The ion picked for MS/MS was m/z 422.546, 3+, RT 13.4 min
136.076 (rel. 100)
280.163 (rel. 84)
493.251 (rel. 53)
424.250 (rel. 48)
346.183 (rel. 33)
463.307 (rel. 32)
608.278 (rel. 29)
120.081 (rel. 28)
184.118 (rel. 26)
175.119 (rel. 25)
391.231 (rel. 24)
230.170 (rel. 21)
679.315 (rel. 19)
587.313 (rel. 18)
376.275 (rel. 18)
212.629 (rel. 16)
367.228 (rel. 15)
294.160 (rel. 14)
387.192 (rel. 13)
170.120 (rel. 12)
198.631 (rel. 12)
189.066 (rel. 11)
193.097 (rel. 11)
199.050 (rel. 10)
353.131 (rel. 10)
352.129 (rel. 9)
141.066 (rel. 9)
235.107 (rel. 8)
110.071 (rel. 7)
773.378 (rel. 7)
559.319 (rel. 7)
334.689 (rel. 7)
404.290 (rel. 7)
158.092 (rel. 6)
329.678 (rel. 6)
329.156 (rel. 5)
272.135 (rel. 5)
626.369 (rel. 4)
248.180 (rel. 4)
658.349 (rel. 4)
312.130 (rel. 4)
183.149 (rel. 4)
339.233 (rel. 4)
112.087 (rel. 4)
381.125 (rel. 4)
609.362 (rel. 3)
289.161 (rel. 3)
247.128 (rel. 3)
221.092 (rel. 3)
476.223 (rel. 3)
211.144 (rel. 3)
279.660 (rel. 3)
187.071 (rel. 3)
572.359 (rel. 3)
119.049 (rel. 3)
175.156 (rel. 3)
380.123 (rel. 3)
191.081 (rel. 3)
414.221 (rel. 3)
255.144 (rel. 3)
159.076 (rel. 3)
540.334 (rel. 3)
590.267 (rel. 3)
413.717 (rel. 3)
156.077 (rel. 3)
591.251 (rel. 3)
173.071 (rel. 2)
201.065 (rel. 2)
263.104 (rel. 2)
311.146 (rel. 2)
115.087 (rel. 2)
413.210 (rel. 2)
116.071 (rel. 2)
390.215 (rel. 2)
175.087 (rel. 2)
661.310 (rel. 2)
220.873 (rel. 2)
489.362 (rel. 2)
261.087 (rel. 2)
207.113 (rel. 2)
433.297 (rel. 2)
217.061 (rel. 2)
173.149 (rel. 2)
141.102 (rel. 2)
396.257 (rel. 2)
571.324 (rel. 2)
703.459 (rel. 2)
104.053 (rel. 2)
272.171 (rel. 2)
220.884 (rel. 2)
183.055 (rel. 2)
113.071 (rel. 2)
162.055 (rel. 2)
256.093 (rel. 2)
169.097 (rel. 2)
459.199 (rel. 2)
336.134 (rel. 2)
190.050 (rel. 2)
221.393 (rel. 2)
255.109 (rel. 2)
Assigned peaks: 175.119 y1, 289.161 y2, 346.183 y3, 493.251 y4, 247.128 y4(2+), 608.278 y5, 679.315 y6, 367.228 b1, 184.118 b1(2+), 424.250 b2, 212.629 b2(2+), 587.313 b3, 294.160 b3(2+), 658.349 b4, 329.678 b4(2+), 773.378 b5, 387.192 b5(2+), 158.092 y1-NH3, 272.135 y2-NH3, 329.156 y3-NH3, 476.223 y4-NH3, 590.267 y5-H2O, 591.251 y5-NH3, 661.310 y6-H2O, 339.233 a1, 396.257 a2, 559.319 a3, 159.076 int AD-CO, 187.071 int AD, 193.097 int GY-CO, 207.113 int YA-CO, 221.092 int GY, 235.107 int YA, 263.104 int DF, 110.071 imm H, 112.087 imm R-NH3, 120.081 imm F, 136.076 imm Y, 230.170 cleaved tag
Best candidate: [TMT6plex]-HGYADFGNR (almost certain)
Modifications: a TMT 6/10/11-plex tag on the N-terminus
Molecular formula: C53[13C]4H81N16[15N]O16
Calculated monoisotopic mass: 1264.6152 Da
Matched intensity: 61%
Bond coverage: 8 of 8
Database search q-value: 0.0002

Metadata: The material is from Oceanidesulfovibrio marinus. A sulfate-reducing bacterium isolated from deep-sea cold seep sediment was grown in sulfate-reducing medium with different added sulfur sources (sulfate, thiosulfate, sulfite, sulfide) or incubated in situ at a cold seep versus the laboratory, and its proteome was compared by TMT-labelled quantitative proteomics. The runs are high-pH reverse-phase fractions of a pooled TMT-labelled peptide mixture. Conditions of this sample: run type: fraction series; strain: CS1; material: cells. Cleavage enzyme: trypsin. Run on Q Exactive Plus, fragmented with HCD.